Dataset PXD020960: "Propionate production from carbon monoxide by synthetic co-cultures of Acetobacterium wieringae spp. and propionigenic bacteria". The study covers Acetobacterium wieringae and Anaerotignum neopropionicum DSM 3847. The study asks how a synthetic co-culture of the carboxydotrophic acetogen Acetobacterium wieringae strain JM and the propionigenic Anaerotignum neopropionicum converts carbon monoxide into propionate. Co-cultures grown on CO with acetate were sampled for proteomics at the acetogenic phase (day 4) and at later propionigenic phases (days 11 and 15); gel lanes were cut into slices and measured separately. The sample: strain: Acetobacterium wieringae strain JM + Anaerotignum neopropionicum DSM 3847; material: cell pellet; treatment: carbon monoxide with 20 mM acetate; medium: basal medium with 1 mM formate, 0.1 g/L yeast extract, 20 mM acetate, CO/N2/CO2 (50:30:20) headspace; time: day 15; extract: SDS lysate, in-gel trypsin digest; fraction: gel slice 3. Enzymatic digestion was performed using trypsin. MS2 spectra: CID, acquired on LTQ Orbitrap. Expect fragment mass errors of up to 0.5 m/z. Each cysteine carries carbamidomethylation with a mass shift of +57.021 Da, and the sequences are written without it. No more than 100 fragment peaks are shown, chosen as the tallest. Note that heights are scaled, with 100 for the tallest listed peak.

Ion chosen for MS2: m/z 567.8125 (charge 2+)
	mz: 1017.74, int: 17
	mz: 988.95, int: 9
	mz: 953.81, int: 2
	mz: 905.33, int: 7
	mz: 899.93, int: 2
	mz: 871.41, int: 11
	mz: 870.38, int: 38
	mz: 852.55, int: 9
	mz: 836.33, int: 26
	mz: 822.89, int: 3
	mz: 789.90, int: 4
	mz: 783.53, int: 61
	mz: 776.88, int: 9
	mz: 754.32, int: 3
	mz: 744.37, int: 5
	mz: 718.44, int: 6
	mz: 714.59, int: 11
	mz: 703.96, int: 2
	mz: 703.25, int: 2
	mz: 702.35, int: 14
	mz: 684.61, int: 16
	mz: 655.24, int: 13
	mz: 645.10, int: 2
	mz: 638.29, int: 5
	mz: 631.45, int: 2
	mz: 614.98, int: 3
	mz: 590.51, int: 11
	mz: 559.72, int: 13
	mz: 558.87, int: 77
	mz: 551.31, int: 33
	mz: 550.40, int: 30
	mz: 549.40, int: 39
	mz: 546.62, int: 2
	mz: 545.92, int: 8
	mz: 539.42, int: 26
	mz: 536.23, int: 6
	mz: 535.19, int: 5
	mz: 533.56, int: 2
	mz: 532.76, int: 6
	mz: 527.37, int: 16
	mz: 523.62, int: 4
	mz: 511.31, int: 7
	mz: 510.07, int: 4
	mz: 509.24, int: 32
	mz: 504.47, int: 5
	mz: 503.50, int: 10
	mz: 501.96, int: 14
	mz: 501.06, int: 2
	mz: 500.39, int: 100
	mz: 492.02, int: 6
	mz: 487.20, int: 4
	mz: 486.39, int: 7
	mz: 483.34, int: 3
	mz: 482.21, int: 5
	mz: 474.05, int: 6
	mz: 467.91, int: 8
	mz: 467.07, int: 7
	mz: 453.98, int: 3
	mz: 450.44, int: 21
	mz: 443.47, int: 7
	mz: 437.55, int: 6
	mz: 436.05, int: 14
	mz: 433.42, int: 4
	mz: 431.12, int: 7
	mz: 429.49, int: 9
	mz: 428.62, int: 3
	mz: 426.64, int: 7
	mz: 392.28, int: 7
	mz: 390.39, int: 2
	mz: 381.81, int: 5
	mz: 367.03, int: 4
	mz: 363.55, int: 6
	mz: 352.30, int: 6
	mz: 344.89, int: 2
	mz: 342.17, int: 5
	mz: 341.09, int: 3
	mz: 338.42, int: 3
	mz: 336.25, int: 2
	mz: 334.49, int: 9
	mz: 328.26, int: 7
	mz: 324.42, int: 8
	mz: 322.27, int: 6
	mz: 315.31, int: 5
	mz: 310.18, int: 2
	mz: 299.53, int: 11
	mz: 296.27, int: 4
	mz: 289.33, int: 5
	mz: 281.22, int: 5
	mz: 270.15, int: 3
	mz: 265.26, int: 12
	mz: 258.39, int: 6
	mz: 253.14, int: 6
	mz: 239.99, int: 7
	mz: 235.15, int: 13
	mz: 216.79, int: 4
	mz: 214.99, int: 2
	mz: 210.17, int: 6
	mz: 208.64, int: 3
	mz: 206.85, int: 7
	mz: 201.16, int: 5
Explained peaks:
y2	265.26
y3	352.30
y7	836.33
b3	299.53
b6	684.61
b7	783.53
b8	870.38
b8++	436.05
b9	1017.74
b9++	509.24
b3-H2O	281.22
b5-NH3	539.42
b8-H2O	852.55
precursor-H2O++	558.87
b8 M+1	871.41
Leading candidate: KAVEQQVSFV - highly likely
Modified residues: none; Mass error: +2.1 ppm; Matched intensity: 34%; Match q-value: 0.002; Protein match: Propanediol dehydratase medium subunit (pduD, A0A1F2PFP7); Position in protein: 206-215; Taxon: Acetobacterium wieringae; Order not shown by the fragments: K1-V3, E4-Q6